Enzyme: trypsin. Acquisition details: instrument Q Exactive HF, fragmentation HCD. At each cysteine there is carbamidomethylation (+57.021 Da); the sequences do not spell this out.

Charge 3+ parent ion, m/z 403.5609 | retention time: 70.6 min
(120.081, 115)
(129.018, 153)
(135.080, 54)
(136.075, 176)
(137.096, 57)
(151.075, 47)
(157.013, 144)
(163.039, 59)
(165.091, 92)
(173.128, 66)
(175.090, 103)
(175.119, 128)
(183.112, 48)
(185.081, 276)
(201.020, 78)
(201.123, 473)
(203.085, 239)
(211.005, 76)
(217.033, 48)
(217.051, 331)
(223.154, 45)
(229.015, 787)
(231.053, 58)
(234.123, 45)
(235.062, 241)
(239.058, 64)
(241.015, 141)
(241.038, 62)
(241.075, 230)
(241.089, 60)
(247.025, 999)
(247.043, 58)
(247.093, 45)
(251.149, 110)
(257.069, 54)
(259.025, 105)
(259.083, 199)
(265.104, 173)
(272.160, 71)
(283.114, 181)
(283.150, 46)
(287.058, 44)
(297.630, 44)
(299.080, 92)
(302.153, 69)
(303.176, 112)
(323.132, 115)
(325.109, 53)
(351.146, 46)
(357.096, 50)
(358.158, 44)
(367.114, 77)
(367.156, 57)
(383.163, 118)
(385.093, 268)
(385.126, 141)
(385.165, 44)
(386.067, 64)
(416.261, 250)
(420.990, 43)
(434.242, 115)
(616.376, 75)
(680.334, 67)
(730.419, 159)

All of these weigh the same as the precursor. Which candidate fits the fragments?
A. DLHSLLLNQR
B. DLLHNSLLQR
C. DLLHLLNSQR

Select B (DLLHNSLLQR). The b and y ions that match come to 2 for A, 7 for B and 4 for C.

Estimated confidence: 99%
Assignments: 175.119 is y1 | 201.123 is a2 | 303.176 is y2 | 416.261 is y3 | 434.242 is y7++ | 616.376 is y5 | 680.334 is b6 | 730.419 is y6